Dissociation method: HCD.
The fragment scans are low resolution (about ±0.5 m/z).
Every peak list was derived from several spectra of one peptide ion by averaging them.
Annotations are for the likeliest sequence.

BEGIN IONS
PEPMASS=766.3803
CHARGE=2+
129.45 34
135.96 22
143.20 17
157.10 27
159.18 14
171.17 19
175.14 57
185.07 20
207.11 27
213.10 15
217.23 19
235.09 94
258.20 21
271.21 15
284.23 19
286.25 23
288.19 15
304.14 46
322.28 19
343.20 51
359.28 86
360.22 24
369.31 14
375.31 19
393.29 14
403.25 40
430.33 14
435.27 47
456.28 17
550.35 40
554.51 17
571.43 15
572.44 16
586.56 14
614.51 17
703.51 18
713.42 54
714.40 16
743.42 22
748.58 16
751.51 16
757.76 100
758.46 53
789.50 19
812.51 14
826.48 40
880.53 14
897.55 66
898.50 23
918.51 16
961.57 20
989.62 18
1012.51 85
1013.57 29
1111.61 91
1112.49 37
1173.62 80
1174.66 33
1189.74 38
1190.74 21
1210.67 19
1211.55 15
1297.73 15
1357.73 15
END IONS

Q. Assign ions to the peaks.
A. 175.14 is y1 +R, 288.19 is y2 +L, 359.28 is y3 +A, 571.43 is y5 +PD, 789.50 is y7 +SM, 918.51 is y8 +E, 989.62 is y9 +A, 1189.74 is y11 +SI, 343.20 is b3 +RAD, 430.33 is b4 +S, 743.42 is b7 +IAE, 961.57 is b9 +SM, 1173.62 is b11 +PD, 1357.73 is b13 +AL, 157.10 is y1-H2O, 271.21 is y2-NH3, 456.28 is y4-H2O, 812.51 is b8-H2O, 757.76 is p-H2O++, 360.22 is y3 isotope, 1174.66 is b11 isotope, 1190.74 is y11 isotope

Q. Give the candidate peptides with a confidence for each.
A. RADSIAESMPDALR (confident)

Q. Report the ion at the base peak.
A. For m/z 757.76, the assignment is p-H2O++: the whole peptide after loss of water.

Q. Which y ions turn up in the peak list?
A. y1, y2, y3, y5, y7, y8, y9 and y11.

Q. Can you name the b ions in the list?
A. b3, b4, b7, b9, b11 and b13.